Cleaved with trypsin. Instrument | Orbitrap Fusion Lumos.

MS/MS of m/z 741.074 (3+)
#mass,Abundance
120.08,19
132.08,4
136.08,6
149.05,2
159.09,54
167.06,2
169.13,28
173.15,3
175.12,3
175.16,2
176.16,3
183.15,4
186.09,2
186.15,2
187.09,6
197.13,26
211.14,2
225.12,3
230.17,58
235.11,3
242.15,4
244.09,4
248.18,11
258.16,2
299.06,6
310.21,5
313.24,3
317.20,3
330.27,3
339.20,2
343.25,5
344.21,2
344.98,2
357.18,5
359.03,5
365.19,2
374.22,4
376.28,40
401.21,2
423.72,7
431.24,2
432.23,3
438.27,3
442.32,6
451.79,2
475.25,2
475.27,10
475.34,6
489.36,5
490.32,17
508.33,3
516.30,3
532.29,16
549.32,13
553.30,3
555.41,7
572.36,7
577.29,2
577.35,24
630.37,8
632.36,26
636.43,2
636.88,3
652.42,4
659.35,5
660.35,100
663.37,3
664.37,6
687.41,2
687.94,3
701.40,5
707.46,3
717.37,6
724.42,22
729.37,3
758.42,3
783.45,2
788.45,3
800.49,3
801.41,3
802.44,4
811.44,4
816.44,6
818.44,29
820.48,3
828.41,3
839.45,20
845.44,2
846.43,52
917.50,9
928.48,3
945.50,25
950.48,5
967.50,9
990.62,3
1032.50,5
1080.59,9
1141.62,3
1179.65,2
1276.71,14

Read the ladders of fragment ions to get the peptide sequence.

The precursor, m/z 741.074 with charge state 3+, has neutral mass 2220.200 Da.

y series, read from the C-terminus, beginning at water plus a proton (19.018):
y1 376.28: +357.26 = K(+229.16)
y2 490.32: +114.04 = N
y3 577.35: +87.03 = S
y4 724.42: +147.07 = F
y5 839.45: +115.03 = D
y6 967.50: +128.05 = Q
y7 1080.59: +113.09 = L/I
y8 1179.65: +99.06 = V
y9 1276.71: +97.06 = P
From the last y ion to the whole peptide (MH+): 944.50 = a gap, not read here

b series, N-terminal residue first, counted from a proton (1.007):
b1 317.20: +316.19 = S with the terminal +229.16
b2 374.22: +57.02 = G
b3 475.27: +101.05 = T
b4 532.29: +57.02 = G
b5 660.35: +128.06 = Q
b6 846.43: +186.08 = W
b7 945.50: +99.07 = V
b9 1141.62: +196.12 = a gap that could be P + V

Matched to [TMT6plex]-SGTGQWVPVLQDFSNK[TMT6plex], 2220.194 Da calc. Telling L from I takes more than these masses.

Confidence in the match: high, 99%
Fragment matches: 120.08 = imm(F); 159.09 = imm(W); 169.13 = int(VP-CO); 186.09 = int(GQ); 197.13 = int(VP); 230.17 = tag ion; 235.11 = int(FS); 242.15 = int(LQ); 244.09 = int(QD); 310.21 = int(PVL); 317.20 = b1; 357.18 = int(LQD); 374.22 = b2; 376.28 = y1; 438.27 = int(PVLQ); 475.25 = y6-H2O²⁺; 475.27 = b3; 490.32 = y2; 532.29 = b4; 553.30 = int(PVLQD); 577.35 = y3; 632.36 = a5; 660.35 = b5; 724.42 = y4; 818.44 = a6; 828.41 = b6-H2O; 839.45 = y5; 846.43 = b6; 917.50 = a7; 928.48 = b7-NH3; 945.50 = b7; 950.48 = y6-NH3; 967.50 = y6; 1080.59 = y7; 1141.62 = b9; 1179.65 = y8; 1276.71 = y9